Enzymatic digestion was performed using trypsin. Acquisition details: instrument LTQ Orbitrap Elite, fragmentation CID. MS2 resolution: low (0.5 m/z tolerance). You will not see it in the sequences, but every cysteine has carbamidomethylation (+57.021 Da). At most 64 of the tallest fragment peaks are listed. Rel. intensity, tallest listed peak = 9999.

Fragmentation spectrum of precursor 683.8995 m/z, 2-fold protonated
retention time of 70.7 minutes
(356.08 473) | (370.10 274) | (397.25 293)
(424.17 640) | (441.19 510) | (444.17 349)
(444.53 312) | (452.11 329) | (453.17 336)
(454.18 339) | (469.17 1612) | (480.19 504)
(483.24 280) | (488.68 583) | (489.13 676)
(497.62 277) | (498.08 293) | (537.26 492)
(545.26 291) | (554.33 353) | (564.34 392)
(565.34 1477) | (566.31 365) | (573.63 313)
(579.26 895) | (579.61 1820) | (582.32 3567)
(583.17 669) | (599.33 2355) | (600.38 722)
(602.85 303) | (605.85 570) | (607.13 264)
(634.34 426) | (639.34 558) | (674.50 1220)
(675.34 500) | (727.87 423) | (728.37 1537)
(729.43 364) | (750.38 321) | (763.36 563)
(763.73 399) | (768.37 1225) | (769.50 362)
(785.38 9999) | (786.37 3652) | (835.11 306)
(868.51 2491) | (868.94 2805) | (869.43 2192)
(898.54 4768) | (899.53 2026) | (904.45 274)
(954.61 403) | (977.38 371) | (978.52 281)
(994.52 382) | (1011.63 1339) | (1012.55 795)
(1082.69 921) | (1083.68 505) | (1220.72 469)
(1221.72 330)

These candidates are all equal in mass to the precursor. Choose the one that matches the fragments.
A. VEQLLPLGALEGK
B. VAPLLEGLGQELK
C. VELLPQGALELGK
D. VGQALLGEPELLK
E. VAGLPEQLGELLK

Best fit: D
Matched b and y ions per candidate: 3 for A, 4 for B, 2 for C, 15 for D and 4 for E.

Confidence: 99%
Assigned peaks:
mz,ion
785.38,y7
898.54,y8
786.37,y7 isotope
582.32,b6
599.33,y5
899.53,y8 isotope
469.17,b5
728.37,y6
565.34,b6-NH3
1011.63,y9
768.37,b8
1082.69,y10
1012.55,y9 isotope
600.38,y5 isotope
583.17,b6 isotope
605.85,y11++
639.34,b7
1083.68,y10 isotope
1220.72,b12
634.34,y12++
564.34,b6-H2O
977.38,b10-NH3
566.31,b6-NH3 isotope
729.43,y6 isotope
769.50,b8 isotope
554.33,a6
1221.72,b12 isotope
452.11,b5-NH3
750.38,b8-H2O
978.52,b10-NH3 isotope